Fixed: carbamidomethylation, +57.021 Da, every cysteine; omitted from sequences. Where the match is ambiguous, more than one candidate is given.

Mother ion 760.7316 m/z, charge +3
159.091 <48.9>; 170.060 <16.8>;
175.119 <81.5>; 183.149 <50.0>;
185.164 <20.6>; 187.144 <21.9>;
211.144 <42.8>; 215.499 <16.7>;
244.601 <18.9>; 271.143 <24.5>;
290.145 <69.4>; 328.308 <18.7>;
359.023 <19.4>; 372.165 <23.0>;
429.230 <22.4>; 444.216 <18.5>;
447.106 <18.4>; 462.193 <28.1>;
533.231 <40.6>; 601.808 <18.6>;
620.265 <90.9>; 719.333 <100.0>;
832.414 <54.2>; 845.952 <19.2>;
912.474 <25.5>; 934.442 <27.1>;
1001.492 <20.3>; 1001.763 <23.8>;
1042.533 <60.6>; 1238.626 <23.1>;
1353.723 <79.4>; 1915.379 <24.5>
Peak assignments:
159.09  imm(W)
175.12  y(1)
183.15  int(LP-28)
211.14  int(LP)
271.14  b(3)
290.15  y(2)
372.17  int(SFH)
462.19  y(4)
533.23  y(5)
620.27  y(6)
719.33  y(7)
832.41  y(8)
912.47  y(17)^2
1042.53  y(10)
1238.63  b(11)
1353.72  y(13)
Sequences that fit: {"GVNWVSFHPTLPLIVSAGDDR": 0.99}
Modified residues: none
Chemical formula: C104H158N28O30
Error: +1.4 ppm
Matched intensity: 72%
Organism: Aspergillus brasiliensis
Measured neutral mass: 2279.173 Da
Residues the ladder does not order: G1-N3, V5-H8, P9-L11, P12-L13, G18-D19

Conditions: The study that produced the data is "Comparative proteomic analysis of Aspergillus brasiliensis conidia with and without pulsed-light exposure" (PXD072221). Organism of origin: Aspergillus brasiliensis CBS 101740. Enzyme: trypsin. Acquisition was done on Q Exactive HF.